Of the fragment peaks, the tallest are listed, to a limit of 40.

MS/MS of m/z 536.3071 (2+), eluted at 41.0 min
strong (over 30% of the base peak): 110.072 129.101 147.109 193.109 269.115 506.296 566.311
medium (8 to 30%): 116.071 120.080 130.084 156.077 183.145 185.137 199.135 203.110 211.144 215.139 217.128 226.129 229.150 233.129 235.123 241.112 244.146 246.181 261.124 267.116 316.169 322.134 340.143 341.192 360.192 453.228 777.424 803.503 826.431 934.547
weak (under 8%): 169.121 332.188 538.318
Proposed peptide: HMALLPYVK
Confidence: 0.99
Other candidates: none
Molecular formula: C51H82N12O11S
Matched intensity: 48%
Bond coverage: 7 of 8
Measured neutral mass: 1070.600 Da
Stretches of unproven order: V8-K9
Ion assignments: 246.181 y2; 506.296 y4; 803.503 y7; 934.547 y8; 340.143 b3; 453.228 b4; 566.311 b5; 332.188 b6^2; 826.431 b7; 129.101 y1-H2O; 322.134 b3-H2O; 241.112 a2; 538.318 a5; 316.169 int(MAL); 360.192 int(PYV); 110.072 Imm-H

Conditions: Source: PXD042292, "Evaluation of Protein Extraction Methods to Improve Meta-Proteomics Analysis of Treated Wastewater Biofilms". Enzyme used for proteolysis: trypsin. Analysis was carried out on Q Exactive HF.